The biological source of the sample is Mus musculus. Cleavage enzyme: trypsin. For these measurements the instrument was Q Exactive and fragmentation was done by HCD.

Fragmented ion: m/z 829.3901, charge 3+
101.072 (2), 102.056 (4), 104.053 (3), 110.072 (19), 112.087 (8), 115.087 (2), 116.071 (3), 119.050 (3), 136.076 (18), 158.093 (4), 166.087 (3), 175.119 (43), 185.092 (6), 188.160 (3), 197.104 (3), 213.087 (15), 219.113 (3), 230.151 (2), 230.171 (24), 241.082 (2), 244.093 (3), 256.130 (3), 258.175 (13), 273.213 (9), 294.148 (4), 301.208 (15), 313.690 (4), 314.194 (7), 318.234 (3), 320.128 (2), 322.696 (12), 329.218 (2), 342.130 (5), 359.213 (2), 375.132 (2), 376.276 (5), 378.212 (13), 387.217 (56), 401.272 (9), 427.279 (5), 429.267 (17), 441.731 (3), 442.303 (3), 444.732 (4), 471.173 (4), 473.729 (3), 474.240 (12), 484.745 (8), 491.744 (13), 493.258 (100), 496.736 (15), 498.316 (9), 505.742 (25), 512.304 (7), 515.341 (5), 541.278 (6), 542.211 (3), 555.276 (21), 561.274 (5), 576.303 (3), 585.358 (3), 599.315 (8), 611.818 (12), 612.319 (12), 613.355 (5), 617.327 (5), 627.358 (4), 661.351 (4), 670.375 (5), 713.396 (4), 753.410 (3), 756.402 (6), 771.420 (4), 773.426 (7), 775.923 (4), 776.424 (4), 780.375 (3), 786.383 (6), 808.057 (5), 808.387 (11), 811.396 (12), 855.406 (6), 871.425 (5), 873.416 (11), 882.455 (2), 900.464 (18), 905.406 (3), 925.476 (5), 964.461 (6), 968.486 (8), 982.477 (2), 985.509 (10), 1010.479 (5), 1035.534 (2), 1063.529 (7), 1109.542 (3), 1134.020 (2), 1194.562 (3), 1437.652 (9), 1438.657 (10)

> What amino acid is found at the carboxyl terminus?
The residue is arginine (R).

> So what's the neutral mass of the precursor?
That works out to 2485.148 Da: (m/z − 1.00728) × 3.

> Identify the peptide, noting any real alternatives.
(+229.16)-AQM(+15.99)TGTEYMQDPDEEALRR [confident, 98%]

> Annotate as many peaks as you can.
y1	175.119
y4	515.341
y4^2+	258.175
y5^2+	322.696
y6	773.426
y6^2+	387.217
y7^2+	444.732
y8	985.509
y8^2+	493.258
y15^2+	905.406
b1	301.208
b2	429.267
b3	576.303
b7	964.461
y1-NH3	158.093
y2-NH3	314.194
y3-NH3	427.279
y4-NH3	498.316
y5-NH3	627.358
y5-H2O^2+	313.690
y6-NH3	756.402
y6-H2O^2+	378.212
y7-NH3	871.425
y8-NH3	968.486
y8-NH3^2+	484.745
b3-CH4SO	512.304
b4-CH4SO	613.355
b5-CH4SO	670.375
b6-CH4SO	771.420
b7-CH4SO	900.464
b8-CH4SO	1063.529
b9-CH4SO	1194.562
b11-CH4SO	1437.652
a1	273.213
a2	401.272
parent-CH4SO^3+	808.057
internal DP-CO	185.092
internal DP	213.087
internal QD	244.093
internal PDE	342.130
internal MQD	375.132
internal PDEE	471.173
internal PDEEA	542.211
imm. Q	101.072
imm. E	102.056
imm. M	104.053
imm. R-NH3	112.087
imm. Y	136.076
tag ion	230.171
parent-CH4SO^3+ isotope	808.387
b11-CH4SO isotope	1438.657

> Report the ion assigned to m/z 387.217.
The peak at m/z 387.217 belongs to y6^2+, i.e. the last 6 residues (EEALRR), charge 2+.

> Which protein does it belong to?
LIM domain-binding protein 3 (Ldb3, Q9JKS4), residues 276 to 294.

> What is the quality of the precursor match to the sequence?
+2.7 ppm, based on a calculated m/z of 829.3878.